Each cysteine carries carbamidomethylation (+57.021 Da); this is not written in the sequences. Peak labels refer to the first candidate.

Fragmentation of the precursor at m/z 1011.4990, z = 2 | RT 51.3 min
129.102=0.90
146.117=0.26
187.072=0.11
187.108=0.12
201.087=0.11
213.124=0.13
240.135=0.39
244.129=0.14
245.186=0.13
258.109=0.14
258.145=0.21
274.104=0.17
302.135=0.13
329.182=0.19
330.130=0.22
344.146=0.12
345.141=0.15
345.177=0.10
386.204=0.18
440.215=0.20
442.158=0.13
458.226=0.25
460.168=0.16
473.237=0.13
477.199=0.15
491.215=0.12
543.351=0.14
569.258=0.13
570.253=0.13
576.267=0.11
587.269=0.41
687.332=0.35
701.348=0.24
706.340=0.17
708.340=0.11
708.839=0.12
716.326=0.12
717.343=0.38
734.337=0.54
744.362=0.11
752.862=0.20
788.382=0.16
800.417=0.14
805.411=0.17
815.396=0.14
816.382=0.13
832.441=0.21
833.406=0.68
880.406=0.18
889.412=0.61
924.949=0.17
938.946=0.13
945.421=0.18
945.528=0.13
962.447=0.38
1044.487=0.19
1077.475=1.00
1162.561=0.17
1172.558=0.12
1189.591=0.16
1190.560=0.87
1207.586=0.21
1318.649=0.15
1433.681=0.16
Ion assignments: -
Candidate: no confident match
Precursor neutral mass: 2020.983 Da

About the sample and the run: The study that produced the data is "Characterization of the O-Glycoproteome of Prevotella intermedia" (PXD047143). Sample species: Prevotella intermedia ATCC 25611 = DSM 20706. Sample conditions: strain: ATCC 25611. Digestion enzyme: trypsin. Run on Orbitrap Fusion Lumos.